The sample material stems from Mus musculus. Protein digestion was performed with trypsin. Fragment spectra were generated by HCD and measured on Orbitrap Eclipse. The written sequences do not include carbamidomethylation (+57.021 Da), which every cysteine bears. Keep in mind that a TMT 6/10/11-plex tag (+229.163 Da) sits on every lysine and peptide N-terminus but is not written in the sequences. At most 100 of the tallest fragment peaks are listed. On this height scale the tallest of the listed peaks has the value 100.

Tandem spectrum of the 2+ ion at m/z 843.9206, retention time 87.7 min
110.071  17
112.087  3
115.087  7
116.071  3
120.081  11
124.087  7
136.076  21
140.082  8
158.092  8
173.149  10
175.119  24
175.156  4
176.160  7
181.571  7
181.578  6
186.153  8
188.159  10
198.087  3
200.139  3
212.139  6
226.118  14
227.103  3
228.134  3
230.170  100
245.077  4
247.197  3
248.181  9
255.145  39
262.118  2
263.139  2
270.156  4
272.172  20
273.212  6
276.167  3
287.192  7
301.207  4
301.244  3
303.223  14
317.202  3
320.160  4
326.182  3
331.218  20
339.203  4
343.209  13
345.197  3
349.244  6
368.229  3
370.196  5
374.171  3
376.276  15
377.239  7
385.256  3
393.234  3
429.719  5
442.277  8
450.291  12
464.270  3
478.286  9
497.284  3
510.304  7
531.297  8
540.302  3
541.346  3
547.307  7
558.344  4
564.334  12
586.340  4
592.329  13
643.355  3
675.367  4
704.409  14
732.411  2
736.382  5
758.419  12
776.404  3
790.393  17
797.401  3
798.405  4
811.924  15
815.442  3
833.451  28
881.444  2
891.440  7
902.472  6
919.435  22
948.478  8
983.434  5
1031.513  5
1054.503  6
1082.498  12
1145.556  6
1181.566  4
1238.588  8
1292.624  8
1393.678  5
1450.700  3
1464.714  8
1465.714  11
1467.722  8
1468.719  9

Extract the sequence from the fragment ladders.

Since the precursor at m/z 843.9206 has charge 2+, its neutral mass is 1685.827 Da.

For the y series, read from the C-terminus and start from water plus a proton (19.018):
y1 175.119: +156.101 = R
y2 272.172: +97.053 = P
y3 385.256: +113.084 = L/I
y4 442.277: +57.021 = G
y5 541.346: +99.069 = V
y6 704.409: +163.063 = Y
y7 833.451: +129.042 = E
y8 948.478: +115.027 = D
From the final y ion to the full peptide (MH+): 738.36 = a gap, left open

b series, N-terminal end first, starting from the mass of a proton (1.007):
b1 331.218: +330.211 = T with the terminal +229.16
b2 478.286: +147.068 = F
b3 592.329: +114.043 = N
b ion 983.434: +391.105 = a gap, left open

Across the two ladders, b 592.329 to the complement of y 948.478: 147.03 = M(+15.99)

The peptide assignment is TFNM[Oxidation]DEYVGLPR, for which the calculated mass is 1685.829 Da. These steps cannot tell L from I.

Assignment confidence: 99%
Fragment matches: 112.09 = immonium R-NH3 | 120.08 = immonium F | 136.08 = immonium Y | 158.09 = y1-NH3 | 175.12 = y1 | 230.17 = intact tag | 255.15 = y2-NH3 | 272.17 = y2 | 303.22 = a1 | 320.16 = internal YVG | 331.22 = b1 | 368.23 = y3-NH3 | 385.26 = y3 | 442.28 = y4 | 450.29 = a2 | 478.29 = b2 | 541.35 = y5 | 564.33 = a3 | 592.33 = b3 | 675.37 = b4-CH4SO | 704.41 = y6 | 790.39 = b5-CH4SO | 811.92 = precursor-CH4SO²⁺ | 815.44 = y7-H2O | 833.45 = y7 | 919.44 = b6-CH4SO | 948.48 = y8 | 983.43 = b6 | 1031.51 = y9-CH4SO | 1082.50 = b7-CH4SO | 1145.56 = y10-CH4SO | 1181.57 = b8-CH4SO | 1238.59 = b9-CH4SO | 1292.62 = y11-CH4SO